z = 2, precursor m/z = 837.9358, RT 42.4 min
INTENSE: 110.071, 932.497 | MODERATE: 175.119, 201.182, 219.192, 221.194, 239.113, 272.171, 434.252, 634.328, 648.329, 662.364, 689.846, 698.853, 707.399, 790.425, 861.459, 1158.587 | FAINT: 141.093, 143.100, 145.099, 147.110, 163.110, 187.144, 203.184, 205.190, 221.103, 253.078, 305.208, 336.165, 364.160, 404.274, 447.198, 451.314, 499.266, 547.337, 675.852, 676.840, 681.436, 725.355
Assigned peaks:
immonium H	110.071
int(HT-H2O)	221.103
int(HT)	239.113
int(PEH)	364.160
b1	434.252
y4-H2O	499.266
b2	547.337
b9++	648.329
b3	662.364
b10-H2O++	689.846
b10++	698.853
y6-H2O	725.355
b4	790.425
b5	861.459
b6	932.497
b8	1158.587
Putative peptide: (+304.21)-ELDQAAPEHTIF
ID confidence: almost certain, 99%
Matched intensity: 59%; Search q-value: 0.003; Measured neutral mass: 1673.857 Da; Residues the ladder does not order: P7-E8, I11-F12

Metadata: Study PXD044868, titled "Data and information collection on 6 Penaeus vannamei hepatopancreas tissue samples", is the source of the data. Species of origin: Penaeus vannamei. Sample details: material: hepatopancreas; treatment: white spot syndrome virus infection; time: 12 h post infection. Digest: trypsin. Instrument of acquisition: Q Exactive HF.